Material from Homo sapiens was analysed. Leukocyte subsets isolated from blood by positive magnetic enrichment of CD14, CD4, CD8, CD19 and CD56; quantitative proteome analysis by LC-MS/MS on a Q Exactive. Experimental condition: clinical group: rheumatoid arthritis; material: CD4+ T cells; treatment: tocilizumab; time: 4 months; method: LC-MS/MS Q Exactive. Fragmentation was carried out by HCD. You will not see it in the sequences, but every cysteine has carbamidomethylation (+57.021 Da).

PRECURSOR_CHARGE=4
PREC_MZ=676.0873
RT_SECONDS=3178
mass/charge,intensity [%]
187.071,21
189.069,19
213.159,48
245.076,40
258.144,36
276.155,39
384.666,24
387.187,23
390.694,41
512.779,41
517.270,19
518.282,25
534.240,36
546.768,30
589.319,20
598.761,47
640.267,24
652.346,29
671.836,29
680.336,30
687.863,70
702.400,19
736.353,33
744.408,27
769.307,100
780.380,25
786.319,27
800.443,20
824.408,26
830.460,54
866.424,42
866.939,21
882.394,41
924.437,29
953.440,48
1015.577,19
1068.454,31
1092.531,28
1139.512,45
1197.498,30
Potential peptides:
- QQERDELADEIANSSGKGALALEEK (prob. 90%)
Modified residues: none
Formula: C111H185N33O45
Calculated mass: 2700.3202 Da
Matched intensity: 63%
Species: Homo sapiens
Ion assignments: 276.16 -> y2, 518.28 -> y4, 589.32 -> y5, 702.40 -> y6, 830.46 -> y8, 1015.58 -> y10, 652.35 -> y13 2+, 687.86 -> y14 2+, 744.41 -> y15 2+, 1092.53 -> b21 2+, 258.14 -> y2-H2O, 387.19 -> y3-H2O, 640.27 -> b5-NH3, 769.31 -> b6-NH3, 384.67 -> b6-H2O 2+, 882.39 -> b7-NH3, 953.44 -> b8-NH3, 1068.45 -> b9-NH3, 534.24 -> b9-H2O 2+, 1197.50 -> b10-NH3, 598.76 -> b10-H2O 2+, 671.84 -> parent-NH3 4+, 187.07 -> int AD, 245.08 -> int DE